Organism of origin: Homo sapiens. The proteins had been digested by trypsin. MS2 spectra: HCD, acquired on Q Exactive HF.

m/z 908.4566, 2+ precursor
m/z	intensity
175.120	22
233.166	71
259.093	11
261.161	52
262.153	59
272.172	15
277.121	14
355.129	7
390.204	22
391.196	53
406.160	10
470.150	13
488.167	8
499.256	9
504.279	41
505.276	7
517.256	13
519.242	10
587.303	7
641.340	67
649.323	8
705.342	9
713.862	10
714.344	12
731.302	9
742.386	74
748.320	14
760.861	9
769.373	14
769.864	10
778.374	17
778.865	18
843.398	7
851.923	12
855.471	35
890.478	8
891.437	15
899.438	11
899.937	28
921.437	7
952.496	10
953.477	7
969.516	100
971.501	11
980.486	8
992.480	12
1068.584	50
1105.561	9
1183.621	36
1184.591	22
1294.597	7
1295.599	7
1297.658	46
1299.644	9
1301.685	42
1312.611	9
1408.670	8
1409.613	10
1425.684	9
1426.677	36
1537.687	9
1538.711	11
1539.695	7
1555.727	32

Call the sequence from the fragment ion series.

The precursor sits at m/z 908.4566 with charge 2+, so the neutral mass is 1814.899 Da.

Take water plus a proton (19.018) as the start and read the y series from the C-terminus:
y1 175.120: +156.102 = R
y2 262.153: +87.033 = S
y3 391.196: +129.043 = E
y4 504.279: +113.083 = L/I
y5 641.340: +137.061 = H
y6 742.386: +101.046 = T
y7 855.471: +113.085 = L/I
y8 969.516: +114.045 = N
y9 1068.584: +99.068 = V
y10 1183.621: +115.037 = D
y11 1297.658: +114.037 = N
y13 1555.727: +258.069 = tentatively E + E
Gap between the last y ion and the whole peptide (MH+): 260.18 = an unassigned stretch

b ladder (N-terminus first), start = proton (1.007):
b2 261.161: +260.154 = perhaps F + L/I (order unknown)
b3 390.204: +129.043 = E
b4 519.242: +129.038 = E
b6 748.320: +229.078 = perhaps D + N (order unknown)
b ion 1312.611: +564.291 = an unassigned stretch

What the steps support is [gap 260.154]EENDVNLTHLESR; they leave the rest open. L is written for L/I.

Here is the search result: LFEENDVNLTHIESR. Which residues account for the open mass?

260.154 Da is LF, whose residues add up to 260.152.
Its calculated mass is 1814.880 Da, and the precursor gives 1814.899.

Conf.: high, 99%
Identified fragments: y8 = 969.516; y6 = 742.386; a2 = 233.166; y5 = 641.340; y2 = 262.153; y3 = 391.196; b2 = 261.161; y9 = 1068.584; y11 = 1297.658; y4 = 504.279; y10 = 1183.621; y7 = 855.471; y13 = 1555.727; p-NH3^2+ = 899.937; y1 = 175.120; b3 = 390.204; y13^2+ = 778.374; internal FE = 277.121; b13-NH3^2+ = 769.373; b6 = 748.320; internal EE = 259.093; p-H2O^2+ = 899.438; y13-NH3 = 1538.711; y12^2+ = 713.862; b4 = 519.242; y8-NH3 = 952.496; y13-NH3^2+ = 769.864; internal FEE = 406.160; y12-NH3^2+ = 705.342; b6-NH3 = 731.302; b11 = 1312.611; internal EEND = 488.167; y11^2+ = 649.323; b12-NH3 = 1408.670; y14-NH3^2+ = 843.398; b11-NH3 = 1295.599; b11-H2O = 1294.597